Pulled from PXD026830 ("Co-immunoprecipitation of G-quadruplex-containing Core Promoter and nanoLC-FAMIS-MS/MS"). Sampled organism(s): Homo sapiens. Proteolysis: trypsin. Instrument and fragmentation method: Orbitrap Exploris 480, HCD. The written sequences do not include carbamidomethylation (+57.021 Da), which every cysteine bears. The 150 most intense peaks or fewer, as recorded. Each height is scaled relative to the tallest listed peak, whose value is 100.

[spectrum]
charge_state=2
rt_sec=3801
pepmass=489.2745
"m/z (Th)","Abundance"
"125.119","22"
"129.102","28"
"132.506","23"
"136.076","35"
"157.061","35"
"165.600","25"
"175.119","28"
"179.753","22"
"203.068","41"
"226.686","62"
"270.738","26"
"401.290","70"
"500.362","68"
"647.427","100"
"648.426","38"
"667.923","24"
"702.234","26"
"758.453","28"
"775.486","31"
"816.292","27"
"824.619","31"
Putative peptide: SDQFVIIR, 0.99
Formula: C44H72N12O13
Theoretical neutral mass: 976.5342 Da
Precursor mass error: +0.3 ppm
Share of listed intensity explained: 51%
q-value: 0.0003
Protein: Histone acetyltransferase KAT6A (KAT6A, Q92794)
Taxon: Homo sapiens
Precursor neutral mass: 976.534 Da
Identified fragments: 175.119 y1, 401.290 y3, 500.362 y4, 647.427 y5, 775.486 y6, 203.068 b2, 758.453 y6-NH3, 648.426 y5 iso1